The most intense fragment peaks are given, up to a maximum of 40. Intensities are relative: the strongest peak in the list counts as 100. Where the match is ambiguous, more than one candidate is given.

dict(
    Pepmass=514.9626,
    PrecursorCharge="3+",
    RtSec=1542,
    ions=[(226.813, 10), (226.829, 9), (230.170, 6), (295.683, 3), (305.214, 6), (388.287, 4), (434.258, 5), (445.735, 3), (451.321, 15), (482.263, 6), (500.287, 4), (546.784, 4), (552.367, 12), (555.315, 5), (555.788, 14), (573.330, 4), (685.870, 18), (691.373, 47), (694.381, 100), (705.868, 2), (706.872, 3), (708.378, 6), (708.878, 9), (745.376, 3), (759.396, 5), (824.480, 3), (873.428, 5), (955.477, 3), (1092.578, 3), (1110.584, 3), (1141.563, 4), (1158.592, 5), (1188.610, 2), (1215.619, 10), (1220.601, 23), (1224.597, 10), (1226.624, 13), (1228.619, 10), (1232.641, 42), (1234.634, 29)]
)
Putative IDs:
- [TMTpro]-EREGNTTK[TMTpro] - 0.90
Molecular formula: C52[13C]14H113N15[15N]4O22 | Mass error: +0.1 ppm | Bonds covered: 6 of 7 | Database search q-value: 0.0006 | Protein match: FliG protein (fliG, Q6MIY0) | Taxon: Bdellovibrio bacteriovorus
Fragment annotation: 451.321 [y1], 552.367 [y2], 824.480 [y5], 555.315 [y7++], 434.258 [b1], 295.683 [b2++], 445.735 [b5++], 546.784 [b7++], 573.330 [b2-NH3], 759.396 [b4-NH3], 873.428 [b5-NH3], 305.214 [cleaved tag]

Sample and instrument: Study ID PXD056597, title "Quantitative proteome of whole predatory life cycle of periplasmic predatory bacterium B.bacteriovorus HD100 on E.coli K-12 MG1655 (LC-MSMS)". The sample comes from Bdellovibrio bacteriovorus HD100. Conditions of this sample: strain: HD100 and K-12 MG1655; material: cell pellet; genotype: wild type; medium: Ca/HEPES buffer. Digested with trypsin. Measurements were performed with Orbitrap Fusion Lumos as the instrument.